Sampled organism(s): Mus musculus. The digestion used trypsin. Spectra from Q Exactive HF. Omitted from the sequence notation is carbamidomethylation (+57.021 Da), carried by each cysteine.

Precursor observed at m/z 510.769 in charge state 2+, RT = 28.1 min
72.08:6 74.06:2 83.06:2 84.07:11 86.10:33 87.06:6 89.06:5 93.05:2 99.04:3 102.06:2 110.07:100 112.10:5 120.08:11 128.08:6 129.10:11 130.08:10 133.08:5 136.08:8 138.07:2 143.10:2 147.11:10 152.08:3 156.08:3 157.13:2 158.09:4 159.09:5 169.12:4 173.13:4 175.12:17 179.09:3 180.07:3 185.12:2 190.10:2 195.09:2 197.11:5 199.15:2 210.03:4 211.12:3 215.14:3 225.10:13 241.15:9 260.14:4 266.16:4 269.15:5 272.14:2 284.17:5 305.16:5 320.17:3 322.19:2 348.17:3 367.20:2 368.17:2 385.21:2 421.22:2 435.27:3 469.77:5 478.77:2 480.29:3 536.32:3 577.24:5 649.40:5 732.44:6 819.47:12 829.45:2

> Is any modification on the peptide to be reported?
Yes, the peptide has oxidation on M3.

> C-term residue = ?
R, that is, arginine.

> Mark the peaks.
mz,ion
175.12,y1
322.19,y2
435.27,y3
649.40,y5
225.10,b2
158.09,y1-NH3
305.16,y2-NH3
732.44,y6-CH4SO
819.47,y7-CH4SO
215.14,int(LT)
74.06,immonium T
86.10,immonium L/I
110.07,immonium H
120.08,immonium F

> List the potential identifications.
#1 HSM[Oxidation]LTIFR - 0.99